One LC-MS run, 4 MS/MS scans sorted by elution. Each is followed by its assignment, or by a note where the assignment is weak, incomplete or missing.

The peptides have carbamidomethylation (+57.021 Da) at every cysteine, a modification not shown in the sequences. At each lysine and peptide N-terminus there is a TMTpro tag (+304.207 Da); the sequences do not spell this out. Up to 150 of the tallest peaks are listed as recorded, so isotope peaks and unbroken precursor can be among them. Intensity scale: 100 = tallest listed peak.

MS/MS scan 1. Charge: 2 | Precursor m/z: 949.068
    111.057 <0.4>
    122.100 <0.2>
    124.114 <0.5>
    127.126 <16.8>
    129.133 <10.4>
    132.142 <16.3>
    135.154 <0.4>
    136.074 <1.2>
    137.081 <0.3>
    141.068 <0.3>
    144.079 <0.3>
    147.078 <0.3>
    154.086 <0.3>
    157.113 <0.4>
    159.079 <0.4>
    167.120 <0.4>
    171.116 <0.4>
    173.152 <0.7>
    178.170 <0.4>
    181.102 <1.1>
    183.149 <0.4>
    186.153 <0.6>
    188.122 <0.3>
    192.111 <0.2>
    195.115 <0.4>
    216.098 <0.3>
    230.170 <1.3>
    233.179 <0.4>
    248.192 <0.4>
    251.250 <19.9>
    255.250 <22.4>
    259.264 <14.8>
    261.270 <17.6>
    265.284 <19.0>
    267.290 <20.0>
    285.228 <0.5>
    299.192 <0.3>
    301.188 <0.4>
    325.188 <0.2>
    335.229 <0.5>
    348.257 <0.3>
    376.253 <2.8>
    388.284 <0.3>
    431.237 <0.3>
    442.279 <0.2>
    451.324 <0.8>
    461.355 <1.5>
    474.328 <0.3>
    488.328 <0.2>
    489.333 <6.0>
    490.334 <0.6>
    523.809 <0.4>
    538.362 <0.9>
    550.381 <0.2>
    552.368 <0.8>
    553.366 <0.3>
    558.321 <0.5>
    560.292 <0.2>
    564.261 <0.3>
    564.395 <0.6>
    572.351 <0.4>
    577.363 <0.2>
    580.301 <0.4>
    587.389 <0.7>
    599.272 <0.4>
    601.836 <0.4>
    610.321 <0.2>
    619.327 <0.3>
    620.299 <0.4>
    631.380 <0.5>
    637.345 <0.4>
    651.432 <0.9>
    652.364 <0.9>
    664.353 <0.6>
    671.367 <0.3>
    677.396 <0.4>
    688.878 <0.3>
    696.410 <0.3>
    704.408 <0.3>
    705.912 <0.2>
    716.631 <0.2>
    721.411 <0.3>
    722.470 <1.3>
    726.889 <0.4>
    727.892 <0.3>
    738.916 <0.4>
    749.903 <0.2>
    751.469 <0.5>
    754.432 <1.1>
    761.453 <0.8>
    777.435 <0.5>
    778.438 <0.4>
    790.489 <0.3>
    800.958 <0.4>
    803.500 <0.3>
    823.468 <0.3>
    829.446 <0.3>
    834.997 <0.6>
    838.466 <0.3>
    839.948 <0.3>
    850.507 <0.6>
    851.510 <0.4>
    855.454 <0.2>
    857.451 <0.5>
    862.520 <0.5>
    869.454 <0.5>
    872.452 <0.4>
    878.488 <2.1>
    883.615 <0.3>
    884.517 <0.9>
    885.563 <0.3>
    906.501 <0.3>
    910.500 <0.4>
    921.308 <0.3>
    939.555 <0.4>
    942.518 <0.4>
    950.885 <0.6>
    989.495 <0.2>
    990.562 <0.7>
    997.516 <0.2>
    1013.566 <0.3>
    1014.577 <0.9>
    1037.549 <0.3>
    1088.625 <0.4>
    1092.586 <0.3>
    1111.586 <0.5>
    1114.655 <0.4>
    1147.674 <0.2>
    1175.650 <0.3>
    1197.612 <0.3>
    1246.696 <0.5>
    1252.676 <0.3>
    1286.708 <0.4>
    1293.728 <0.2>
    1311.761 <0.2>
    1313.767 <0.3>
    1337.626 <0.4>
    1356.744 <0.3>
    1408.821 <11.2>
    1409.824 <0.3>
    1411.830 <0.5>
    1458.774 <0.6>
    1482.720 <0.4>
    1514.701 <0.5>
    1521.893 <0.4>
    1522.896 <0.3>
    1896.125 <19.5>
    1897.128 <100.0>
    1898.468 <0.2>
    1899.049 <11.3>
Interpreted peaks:
mz,ion
451.324,y1+
552.368,y2+
651.432,y3+
722.470,y4+
1014.577,y6+
1311.761,y9+
1408.821,y10+
1521.893,y11+
761.453,y11++
376.253,b1+
489.333,b2+
1175.650,b8+
1246.696,b9+
1293.728,y9-H2O+
348.257,a1+
1147.674,a8+
1897.128,precursor+
136.074,imm. Y
127.126,reporter ion
129.133,reporter ion
132.142,reporter ion
135.154,reporter ion
490.334,b2+ 13C
553.366,y2+ 13C
1409.824,y10+ 13C
1522.896,y11+ 13C
Possible sequences:
1. ALPPTVYEAVTK: 0.75

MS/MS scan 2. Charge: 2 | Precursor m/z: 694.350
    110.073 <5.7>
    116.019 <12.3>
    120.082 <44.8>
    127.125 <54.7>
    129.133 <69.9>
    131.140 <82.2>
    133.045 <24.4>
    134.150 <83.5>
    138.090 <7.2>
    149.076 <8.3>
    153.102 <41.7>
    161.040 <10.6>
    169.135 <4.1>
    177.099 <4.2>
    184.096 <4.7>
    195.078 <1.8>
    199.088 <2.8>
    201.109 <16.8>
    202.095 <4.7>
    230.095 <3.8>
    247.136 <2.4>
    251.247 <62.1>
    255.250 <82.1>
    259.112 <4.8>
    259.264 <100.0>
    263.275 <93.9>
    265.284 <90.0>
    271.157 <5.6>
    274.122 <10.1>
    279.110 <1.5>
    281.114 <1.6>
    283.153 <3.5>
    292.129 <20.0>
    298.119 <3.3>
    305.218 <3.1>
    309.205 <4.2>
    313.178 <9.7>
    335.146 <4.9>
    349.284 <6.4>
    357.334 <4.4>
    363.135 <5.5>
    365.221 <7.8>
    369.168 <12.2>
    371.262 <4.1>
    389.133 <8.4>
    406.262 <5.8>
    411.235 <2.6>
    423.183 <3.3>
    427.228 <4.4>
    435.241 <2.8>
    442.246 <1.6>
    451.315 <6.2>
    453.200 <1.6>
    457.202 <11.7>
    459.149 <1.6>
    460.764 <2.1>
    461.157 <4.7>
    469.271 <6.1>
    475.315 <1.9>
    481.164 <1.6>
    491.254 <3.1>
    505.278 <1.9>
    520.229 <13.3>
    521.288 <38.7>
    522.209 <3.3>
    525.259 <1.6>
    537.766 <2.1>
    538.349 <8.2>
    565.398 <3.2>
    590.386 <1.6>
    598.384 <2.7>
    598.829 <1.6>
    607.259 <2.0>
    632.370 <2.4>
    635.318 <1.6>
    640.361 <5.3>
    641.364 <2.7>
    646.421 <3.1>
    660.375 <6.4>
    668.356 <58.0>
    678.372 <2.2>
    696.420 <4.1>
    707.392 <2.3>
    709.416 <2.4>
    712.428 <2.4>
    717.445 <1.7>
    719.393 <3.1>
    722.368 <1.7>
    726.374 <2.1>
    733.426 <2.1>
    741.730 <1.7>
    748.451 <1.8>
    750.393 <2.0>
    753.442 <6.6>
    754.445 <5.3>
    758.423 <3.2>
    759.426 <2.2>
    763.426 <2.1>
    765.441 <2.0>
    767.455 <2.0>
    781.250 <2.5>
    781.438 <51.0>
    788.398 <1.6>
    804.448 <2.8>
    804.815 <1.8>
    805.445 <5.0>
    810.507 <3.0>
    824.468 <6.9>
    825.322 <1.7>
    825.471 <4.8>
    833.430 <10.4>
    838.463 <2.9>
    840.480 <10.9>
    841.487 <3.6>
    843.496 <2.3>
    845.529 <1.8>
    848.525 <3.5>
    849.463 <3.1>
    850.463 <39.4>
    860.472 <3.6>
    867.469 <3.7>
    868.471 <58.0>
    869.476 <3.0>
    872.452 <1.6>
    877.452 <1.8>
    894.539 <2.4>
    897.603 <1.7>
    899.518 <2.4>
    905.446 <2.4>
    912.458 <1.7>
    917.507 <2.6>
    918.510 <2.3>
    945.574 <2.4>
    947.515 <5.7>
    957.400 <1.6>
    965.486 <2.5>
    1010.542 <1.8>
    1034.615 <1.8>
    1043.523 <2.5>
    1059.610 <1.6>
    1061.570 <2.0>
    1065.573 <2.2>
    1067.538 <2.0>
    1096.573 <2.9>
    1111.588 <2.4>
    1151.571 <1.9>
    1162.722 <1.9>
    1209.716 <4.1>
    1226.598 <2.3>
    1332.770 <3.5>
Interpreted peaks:
mz,ion
292.129,y2+
520.229,y4+
607.259,y5+
406.262,b1+
521.288,b2+
668.356,b3+
781.438,b4+
868.471,b5+
1096.573,b7+
274.122,y2-H2O+
763.426,b4-H2O+
850.463,b5-H2O+
947.515,b6-H2O+
640.361,a3+
753.442,a4+
840.480,a5+
389.133,int. PMC
120.082,imm. F
127.125,reporter ion
129.133,reporter ion
131.140,reporter ion
134.150,reporter ion
641.364,a3+ 13C
754.445,a4+ 13C
841.487,a5+ 13C
869.476,b5+ 13C
Possible sequences:
1. TDFLSPMCI: 0.98
Elemental formula: C55[13C]7H99N11[15N]2O18S2
Explained intensity: 43%
Protein's organism: Cricetulus griseus
Specificity: one end was not made by the enzyme

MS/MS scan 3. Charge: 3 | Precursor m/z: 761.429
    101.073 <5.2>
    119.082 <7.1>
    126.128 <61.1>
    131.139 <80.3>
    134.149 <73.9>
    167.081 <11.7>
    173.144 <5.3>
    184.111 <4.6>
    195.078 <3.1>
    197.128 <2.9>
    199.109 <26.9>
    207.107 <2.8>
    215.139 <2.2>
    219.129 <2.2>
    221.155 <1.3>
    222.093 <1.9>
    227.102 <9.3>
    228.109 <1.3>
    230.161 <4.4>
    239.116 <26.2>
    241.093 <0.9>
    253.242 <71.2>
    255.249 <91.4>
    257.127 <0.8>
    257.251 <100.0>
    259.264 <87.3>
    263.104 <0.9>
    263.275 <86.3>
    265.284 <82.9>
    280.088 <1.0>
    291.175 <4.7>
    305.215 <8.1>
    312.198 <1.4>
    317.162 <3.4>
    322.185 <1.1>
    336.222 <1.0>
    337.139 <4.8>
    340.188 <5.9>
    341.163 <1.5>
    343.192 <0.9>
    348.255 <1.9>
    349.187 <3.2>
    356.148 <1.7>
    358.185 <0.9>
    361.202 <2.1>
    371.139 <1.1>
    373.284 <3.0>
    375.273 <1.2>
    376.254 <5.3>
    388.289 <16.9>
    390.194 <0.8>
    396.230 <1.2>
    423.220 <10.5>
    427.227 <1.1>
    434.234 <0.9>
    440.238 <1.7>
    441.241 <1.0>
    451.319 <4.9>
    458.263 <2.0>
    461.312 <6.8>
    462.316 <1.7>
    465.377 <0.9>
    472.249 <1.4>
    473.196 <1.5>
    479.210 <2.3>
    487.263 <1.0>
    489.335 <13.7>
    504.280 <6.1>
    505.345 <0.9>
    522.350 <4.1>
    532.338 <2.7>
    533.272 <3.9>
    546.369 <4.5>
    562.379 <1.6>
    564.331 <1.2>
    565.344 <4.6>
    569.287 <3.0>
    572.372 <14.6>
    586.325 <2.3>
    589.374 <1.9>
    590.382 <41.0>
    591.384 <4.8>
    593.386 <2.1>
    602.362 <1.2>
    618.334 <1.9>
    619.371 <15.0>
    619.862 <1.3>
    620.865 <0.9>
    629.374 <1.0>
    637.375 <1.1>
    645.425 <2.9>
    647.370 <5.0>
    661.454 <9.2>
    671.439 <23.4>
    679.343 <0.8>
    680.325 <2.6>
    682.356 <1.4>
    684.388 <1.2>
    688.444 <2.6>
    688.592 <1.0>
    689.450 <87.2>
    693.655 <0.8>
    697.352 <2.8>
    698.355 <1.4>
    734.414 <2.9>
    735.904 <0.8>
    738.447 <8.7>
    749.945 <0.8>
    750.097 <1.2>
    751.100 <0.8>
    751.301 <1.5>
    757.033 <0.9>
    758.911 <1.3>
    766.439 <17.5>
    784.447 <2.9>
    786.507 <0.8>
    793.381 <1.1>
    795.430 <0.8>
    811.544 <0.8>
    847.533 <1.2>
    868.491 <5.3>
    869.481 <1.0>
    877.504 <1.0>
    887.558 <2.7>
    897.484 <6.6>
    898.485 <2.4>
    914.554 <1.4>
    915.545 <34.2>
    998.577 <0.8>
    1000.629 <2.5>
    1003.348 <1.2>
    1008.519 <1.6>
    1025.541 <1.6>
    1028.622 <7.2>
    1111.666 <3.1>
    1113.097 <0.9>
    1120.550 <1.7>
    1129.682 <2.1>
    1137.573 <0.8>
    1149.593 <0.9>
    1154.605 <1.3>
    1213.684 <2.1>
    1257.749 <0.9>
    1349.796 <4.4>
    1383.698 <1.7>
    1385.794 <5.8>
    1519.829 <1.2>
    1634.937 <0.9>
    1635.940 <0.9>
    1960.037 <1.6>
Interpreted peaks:
mz,ion
451.319,y1+
522.350,y2+
619.371,y3+
766.439,y4+
897.484,y5+
1025.541,y6+
376.254,b1+
489.335,b2+
590.382,b3+
689.450,b4+
786.507,b5+
915.545,b6+
1028.622,b7+
1129.682,b8+
1257.749,b9+
1385.794,b10+
440.238,y5-H2O++
1008.519,y6-NH3+
572.372,b3-H2O+
671.439,b4-H2O+
1111.666,b8-H2O+
348.255,a1+
661.454,a4+
1000.629,a7+
340.188,int. PEL
697.352,int. PELTQQ
305.215,whole tag
126.128,reporter ion
131.139,reporter ion
134.149,reporter ion
591.384,b3+ 13C
698.355,int. PELTQQ 13C
898.485,y5+ 13C
Possible sequences:
1. ALTVPELTQQMFD[Dehydrated]AK: 0.90
Elemental formula: C91[13C]14H170N20[15N]4O29S
Explained intensity: 39%

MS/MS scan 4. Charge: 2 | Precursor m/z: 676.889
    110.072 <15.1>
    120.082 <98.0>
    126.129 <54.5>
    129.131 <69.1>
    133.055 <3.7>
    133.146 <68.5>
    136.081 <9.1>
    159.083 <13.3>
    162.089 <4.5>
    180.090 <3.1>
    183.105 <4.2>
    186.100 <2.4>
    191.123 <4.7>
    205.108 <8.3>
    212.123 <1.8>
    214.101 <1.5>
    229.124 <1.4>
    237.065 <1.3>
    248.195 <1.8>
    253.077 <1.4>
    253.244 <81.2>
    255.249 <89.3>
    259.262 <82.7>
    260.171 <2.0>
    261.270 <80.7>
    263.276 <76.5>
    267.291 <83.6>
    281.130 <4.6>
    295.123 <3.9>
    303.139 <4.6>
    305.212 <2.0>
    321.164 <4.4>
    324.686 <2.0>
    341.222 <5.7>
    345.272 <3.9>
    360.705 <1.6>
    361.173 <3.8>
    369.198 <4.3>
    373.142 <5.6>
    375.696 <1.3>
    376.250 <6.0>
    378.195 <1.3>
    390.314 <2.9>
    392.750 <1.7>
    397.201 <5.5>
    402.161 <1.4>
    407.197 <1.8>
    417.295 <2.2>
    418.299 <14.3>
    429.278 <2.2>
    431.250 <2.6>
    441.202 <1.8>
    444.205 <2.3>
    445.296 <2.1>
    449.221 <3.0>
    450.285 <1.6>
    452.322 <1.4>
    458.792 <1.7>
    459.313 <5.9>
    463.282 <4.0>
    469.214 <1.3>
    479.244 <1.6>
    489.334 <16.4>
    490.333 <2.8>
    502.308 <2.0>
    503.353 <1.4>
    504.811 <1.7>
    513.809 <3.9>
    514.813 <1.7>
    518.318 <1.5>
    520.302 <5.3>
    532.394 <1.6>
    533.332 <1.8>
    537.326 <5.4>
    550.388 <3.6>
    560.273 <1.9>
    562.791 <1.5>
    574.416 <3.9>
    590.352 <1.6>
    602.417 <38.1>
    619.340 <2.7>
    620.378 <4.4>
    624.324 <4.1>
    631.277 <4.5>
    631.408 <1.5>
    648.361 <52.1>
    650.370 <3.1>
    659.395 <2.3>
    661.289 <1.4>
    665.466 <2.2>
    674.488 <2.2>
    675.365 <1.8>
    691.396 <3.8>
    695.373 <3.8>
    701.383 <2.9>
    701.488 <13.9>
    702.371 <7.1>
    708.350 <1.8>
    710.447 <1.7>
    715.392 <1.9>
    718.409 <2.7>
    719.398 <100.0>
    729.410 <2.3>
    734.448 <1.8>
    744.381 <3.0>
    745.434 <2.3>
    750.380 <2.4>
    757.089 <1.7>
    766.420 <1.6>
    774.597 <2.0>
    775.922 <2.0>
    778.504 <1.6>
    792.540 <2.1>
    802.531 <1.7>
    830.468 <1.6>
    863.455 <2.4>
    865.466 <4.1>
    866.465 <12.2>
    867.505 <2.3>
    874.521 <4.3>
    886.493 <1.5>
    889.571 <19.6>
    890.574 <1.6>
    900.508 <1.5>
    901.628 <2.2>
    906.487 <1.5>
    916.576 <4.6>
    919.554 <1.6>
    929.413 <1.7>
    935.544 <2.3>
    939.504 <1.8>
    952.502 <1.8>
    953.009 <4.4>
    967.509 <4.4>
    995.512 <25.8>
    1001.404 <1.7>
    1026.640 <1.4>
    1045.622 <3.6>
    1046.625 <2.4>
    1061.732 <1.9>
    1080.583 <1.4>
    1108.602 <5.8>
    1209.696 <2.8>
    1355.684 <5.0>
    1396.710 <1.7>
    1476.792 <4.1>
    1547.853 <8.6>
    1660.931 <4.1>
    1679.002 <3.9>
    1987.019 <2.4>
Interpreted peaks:
mz,ion
376.250,b1+
463.282,b2+
520.302,b3+
648.361,b4+
719.398,b5+
866.465,b6+
995.512,b7+
701.383,b5-H2O+
702.371,b5-NH3+
967.509,a7+
120.082,imm. F
305.212,whole tag
126.129,reporter ion
129.131,reporter ion
133.146,reporter ion
Possible sequences:
1. ASGQAFELIL: 0.99
Elemental formula: C56[13C]7H102N12[15N]2O18
Explained intensity: 35%
Specificity: one end was not made by the enzyme

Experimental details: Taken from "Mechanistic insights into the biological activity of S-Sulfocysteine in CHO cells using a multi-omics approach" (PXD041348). The sample originates from Cricetulus griseus. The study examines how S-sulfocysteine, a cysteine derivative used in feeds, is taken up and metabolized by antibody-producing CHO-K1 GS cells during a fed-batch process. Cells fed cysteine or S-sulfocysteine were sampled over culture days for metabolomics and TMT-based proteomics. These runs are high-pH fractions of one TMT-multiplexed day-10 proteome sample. Cell pellets lysed in RIPA, reduced/alkylated, on-bead trypsin digestion (KingFisher), TMTpro 16plex labeling, mixed, high-pH reversed-phase fractionation; nanoLC on Aurora C18 column with timsTOF Pro in DDA-PASEF positive mode. Sample details: run type: fraction series; strain: CHO-K1 GS; material: cells; extract: tryptic peptides, high pH reversed-phase fraction; fraction: fraction 3. Proteolysis: trypsin. Instrument used: timsTOF Pro.